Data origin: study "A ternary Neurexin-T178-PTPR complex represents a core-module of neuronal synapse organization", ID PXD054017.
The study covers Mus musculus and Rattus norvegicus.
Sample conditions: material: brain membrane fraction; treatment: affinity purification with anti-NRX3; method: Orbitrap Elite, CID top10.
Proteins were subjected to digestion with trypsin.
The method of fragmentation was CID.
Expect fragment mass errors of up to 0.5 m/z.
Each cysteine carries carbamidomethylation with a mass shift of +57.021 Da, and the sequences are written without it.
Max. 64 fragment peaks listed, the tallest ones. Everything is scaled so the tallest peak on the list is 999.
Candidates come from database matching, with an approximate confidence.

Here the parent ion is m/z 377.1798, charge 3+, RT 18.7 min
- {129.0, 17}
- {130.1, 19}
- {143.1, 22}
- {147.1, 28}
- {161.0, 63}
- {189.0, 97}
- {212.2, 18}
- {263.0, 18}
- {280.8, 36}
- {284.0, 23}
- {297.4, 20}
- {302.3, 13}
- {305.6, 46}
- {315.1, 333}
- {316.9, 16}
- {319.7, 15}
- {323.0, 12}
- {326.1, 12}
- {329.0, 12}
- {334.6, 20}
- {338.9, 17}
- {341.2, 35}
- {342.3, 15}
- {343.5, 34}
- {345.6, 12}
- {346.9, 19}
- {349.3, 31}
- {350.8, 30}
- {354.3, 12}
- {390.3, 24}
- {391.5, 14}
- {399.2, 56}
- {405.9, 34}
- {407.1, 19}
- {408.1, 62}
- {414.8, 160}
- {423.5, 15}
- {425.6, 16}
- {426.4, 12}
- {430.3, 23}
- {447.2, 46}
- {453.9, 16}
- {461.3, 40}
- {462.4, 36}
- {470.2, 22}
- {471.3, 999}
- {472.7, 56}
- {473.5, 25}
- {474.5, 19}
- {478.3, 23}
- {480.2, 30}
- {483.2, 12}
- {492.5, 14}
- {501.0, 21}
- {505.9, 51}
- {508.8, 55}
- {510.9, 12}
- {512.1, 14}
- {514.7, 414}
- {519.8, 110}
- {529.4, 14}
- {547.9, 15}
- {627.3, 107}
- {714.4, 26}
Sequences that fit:
1. TSLCTHDPAK | 0.99
Modified residues: only the fixed ones | Theoretical neutral mass: 1128.5234 Da | Precursor mass error: -5.1 ppm | Observed mass: 1128.518 Da
Fragment annotation: 147.1 -> y1 | 161.0 -> a2 | 189.0 -> b2 | 315.1 -> y3 | 334.6 -> y6²⁺ | 350.8 -> b6²⁺ | 408.1 -> b7²⁺ | 414.8 -> y7²⁺ | 430.3 -> y4 | 471.3 -> y8²⁺ | 514.7 -> y9²⁺